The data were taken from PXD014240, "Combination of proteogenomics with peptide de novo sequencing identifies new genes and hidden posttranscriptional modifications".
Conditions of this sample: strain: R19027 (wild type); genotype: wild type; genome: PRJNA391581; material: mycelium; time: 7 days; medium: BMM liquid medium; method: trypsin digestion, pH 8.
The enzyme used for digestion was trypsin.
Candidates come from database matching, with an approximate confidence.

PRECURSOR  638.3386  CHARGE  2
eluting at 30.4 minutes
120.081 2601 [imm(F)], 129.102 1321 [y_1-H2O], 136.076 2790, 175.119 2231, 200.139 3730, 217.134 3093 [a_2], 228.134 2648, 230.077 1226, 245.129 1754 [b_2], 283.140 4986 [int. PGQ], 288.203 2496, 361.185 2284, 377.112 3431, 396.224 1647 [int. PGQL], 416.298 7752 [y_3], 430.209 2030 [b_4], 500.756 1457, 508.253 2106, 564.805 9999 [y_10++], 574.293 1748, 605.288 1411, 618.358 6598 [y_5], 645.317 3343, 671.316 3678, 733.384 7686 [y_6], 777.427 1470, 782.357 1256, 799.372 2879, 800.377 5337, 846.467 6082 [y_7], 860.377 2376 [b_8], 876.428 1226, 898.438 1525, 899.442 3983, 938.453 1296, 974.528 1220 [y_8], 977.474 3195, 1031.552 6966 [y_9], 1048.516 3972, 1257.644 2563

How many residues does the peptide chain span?
Residue count: 11.

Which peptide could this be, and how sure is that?
FPGQLN[Deamidated]SDLRK (prob. 99%)

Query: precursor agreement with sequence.
From the calculated m/z, 638.3382, an error of +0.6 ppm follows.